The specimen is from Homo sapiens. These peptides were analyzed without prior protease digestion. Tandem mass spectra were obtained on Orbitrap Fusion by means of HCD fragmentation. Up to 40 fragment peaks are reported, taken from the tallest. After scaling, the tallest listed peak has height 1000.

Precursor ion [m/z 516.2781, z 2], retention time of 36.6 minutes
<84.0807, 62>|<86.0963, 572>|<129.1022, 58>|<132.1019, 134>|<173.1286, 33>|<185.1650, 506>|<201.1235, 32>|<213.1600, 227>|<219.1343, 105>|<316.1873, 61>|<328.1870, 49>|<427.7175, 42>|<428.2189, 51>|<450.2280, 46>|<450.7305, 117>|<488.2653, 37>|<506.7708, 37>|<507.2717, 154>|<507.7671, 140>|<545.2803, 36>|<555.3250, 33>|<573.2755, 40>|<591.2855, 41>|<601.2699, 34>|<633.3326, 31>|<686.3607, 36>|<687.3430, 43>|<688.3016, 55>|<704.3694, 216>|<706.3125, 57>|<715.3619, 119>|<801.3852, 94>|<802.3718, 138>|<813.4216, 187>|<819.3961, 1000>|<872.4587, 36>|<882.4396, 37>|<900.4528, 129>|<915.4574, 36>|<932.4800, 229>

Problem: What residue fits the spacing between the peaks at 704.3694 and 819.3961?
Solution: The match is aspartate (D): gap 115.0267, residue mass 115.0269.

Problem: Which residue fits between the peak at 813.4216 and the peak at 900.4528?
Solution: It works out to 87.0312, which fits serine (S) (residue mass 87.0320).

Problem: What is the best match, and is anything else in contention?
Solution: {"VLDARGSNSL": 0.99}

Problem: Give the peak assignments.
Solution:
m/z 86.0963: immonium L/I
m/z 132.1019: y1
m/z 185.1650: a2
m/z 201.1235: y2-18
m/z 213.1600: b2
m/z 219.1343: y2
m/z 328.1870: b3
m/z 450.7305: b9^2
m/z 507.2717: prec-18^2
m/z 507.7671: prec-17^2
m/z 555.3250: b5
m/z 633.3326: y6
m/z 686.3607: y7-18
m/z 687.3430: y7-17
m/z 704.3694: y7
m/z 801.3852: y8-18
m/z 802.3718: y8-17
m/z 813.4216: b8
m/z 819.3961: y8
m/z 872.4587: a9
m/z 882.4396: b9-18
m/z 900.4528: b9
m/z 915.4574: y9-17
m/z 932.4800: y9

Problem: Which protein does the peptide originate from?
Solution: Transmembrane protein 33 (TMEM33, P57088), residues 130 to 139.

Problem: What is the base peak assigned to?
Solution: m/z 819.3961: y8, the last 8 residues (DARGSNSL), charge 1+.